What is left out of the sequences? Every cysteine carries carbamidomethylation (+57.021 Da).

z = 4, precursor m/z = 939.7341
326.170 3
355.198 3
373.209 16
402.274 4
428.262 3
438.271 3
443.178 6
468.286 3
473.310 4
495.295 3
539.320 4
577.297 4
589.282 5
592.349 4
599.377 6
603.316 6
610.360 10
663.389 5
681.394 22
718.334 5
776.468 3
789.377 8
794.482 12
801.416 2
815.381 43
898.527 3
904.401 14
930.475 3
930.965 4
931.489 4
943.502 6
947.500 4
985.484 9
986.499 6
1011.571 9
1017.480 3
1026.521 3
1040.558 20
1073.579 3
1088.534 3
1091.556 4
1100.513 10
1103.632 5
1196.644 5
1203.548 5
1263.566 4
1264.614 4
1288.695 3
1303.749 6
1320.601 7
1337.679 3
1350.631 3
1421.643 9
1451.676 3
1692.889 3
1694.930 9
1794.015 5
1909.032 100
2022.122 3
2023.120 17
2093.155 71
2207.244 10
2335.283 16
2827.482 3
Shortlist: {"VLLHDHLDGGLRPATVVDLALETGYDGLPETDPEK": "90%"}
PTMs: none; Molecular formula: C166H263N43O56; Monoisotopic mass: 3754.9054 Da; Precursor mass error: +0.5 ppm; Share of listed intensity explained: 59%; Bonds covered: 16 of 34; From protein: Adenosine deaminase (add, A0ABY3YZL0); Location: 32-66; Taxon: Streptomyces rimosus; Neutral mass: 3754.907 Da; Order not shown by the fragments: V1-D8, G9-V16, G27-L28, T31-D32, P33-K35
Explained peaks: 355.198 y3-18, 373.209 y3, 443.178 int PETD, 468.286 int PATVV, 589.282 y5, 718.334 y6, 815.381 y7, 943.502 b8, 985.484 y9, 1011.571 b19^2+, 1100.513 y10, 1103.632 b21^2+, 1263.566 y11, 1320.601 y12, 1421.643 y13, 1694.930 b16, 1794.015 b17, 1909.032 b18, 2022.122 b19, 2093.155 b20, 2335.283 b22

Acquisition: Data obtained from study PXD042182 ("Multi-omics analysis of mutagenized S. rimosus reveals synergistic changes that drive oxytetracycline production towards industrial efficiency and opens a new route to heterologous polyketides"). The specimen is from Streptomyces rimosus subsp. rimosus. Recorded for this sample: material: cells. Protease: trypsin. The instrument was Q Exactive HF. Charge deconvolution was applied to those fragments whose charge was readable.